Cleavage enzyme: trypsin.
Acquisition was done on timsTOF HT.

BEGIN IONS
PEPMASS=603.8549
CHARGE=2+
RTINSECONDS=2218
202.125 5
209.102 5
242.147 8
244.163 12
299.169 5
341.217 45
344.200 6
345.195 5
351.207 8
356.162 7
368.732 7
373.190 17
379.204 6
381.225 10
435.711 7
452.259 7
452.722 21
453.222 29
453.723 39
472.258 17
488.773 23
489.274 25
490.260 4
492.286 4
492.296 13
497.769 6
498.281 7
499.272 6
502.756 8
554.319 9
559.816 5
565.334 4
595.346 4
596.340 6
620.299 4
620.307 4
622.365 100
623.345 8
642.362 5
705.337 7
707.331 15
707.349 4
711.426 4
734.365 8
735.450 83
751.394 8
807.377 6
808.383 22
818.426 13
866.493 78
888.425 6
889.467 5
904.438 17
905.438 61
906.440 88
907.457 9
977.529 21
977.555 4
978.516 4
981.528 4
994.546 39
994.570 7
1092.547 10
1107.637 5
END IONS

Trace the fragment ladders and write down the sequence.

Precursor (2+) at m/z 603.8549: neutral mass 1205.695 Da.

Series: y; read from: C-terminus; start: water plus a proton (19.018):
y2 244.163: +225.145 = a gap that could be K + P
y3 381.225: +137.062 = H
y4 452.259: +71.034 = A
y6 622.365: +170.106 = a gap that could be A + V, or G + L/I
y7 735.450: +113.085 = L/I
y8 866.493: +131.043 = M
y9 994.546: +128.053 = Q
y10 1107.637: +113.091 = L/I
Subtract the last y ion from the whole peptide (MH+): 99.07 = V

b ions, from the N-terminus, starting at a proton (1.007):
b 341.217: +340.210 = a gap (residues unknown)
b 472.258: +131.041 = M
b 642.362: +170.104 = a gap that could be A + V, or G + L/I

The complement of y 622.365 lies 57.02 from b 642.362: G
The complement of y 452.259 lies 113.09 from b 642.362: L/I

Partial sequence: VLQMLGLAH[225.145]. Read L as L or I.

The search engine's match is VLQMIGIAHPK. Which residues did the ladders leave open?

PK weighs 225.148, for the gap of 225.145.
The whole peptide comes to 1205.695 Da, against 1205.695 measured.

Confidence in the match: 0.99
Identified fragments:
AH internal: 209.102
y2: 244.163
b3: 341.217
LQM internal: 373.190
y3: 381.225
y4: 452.259
b4: 472.258
y9^2: 497.769
y10^2: 554.319
precursor-NH3^2: 595.346
y6: 622.365
b6: 642.362
y7: 735.450
y8: 866.493
y9-NH3: 977.529
y9: 994.546
y10: 1107.637